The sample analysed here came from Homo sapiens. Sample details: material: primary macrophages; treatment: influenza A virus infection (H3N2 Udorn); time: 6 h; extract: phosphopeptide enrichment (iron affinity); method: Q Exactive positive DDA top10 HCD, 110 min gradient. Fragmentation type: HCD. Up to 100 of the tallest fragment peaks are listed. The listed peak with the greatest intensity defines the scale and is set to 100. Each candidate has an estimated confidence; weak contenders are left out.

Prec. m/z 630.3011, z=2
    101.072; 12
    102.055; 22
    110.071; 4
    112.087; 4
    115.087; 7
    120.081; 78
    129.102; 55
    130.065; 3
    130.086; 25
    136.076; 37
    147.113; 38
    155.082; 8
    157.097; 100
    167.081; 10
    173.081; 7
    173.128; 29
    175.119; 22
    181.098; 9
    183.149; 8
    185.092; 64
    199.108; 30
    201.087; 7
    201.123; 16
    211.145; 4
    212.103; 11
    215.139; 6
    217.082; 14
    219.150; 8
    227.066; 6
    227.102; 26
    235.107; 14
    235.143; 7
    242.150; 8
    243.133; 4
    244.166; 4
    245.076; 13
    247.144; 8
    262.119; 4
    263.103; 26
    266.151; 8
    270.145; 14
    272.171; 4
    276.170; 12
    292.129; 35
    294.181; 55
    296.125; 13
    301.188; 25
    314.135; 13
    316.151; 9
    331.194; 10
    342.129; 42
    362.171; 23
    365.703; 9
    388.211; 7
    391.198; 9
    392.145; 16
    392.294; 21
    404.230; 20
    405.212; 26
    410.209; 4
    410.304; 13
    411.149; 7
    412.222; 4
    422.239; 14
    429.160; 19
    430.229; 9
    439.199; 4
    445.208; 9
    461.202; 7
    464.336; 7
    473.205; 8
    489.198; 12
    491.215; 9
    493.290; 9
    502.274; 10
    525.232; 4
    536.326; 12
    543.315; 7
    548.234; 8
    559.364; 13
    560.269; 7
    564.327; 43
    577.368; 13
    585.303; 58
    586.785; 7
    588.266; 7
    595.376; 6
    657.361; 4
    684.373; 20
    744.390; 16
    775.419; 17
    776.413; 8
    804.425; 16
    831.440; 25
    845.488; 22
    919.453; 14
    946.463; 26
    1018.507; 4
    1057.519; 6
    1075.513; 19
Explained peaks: 147.113: y1+, 294.181: y2+, 422.239: y3+, 585.303: y4+, 684.373: y5+, 831.440: y6+, 946.463: y7+, 1075.513: y8+, 586.785: y9++, 185.092: b2+, 314.135: b3+, 429.160: b4+, 129.102: y1-H2O+, 130.086: y1-NH3+, 276.170: y2-H2O+, 404.230: y3-H2O+, 405.212: y3-NH3+, 167.081: b2-H2O+, 296.125: b3-H2O+, 411.149: b4-H2O+, 157.097: a2+, 342.129: int. PED, 362.171: int. DFV, 391.198: int. VYQ, 392.145: int. EDF, 410.209: int. FVY, 439.199: int. YQF, 489.198: int. PEDF, 491.215: int. EDFV, 525.232: int. DFVY, 588.266: int. PEDFV, 101.072: imm Q, 102.055: imm E, 120.081: imm F, 136.076: imm Y
Best candidate: SPEDFVYQFK, 99%
Modified residues: none | Molecular formula: C60H82N12O18 | Calculated mass: 1258.5870 Da | Matched intensity: 55% | Organism: Homo sapiens | Observed mass: 1258.588 Da | Residues whose order the peaks leave open: none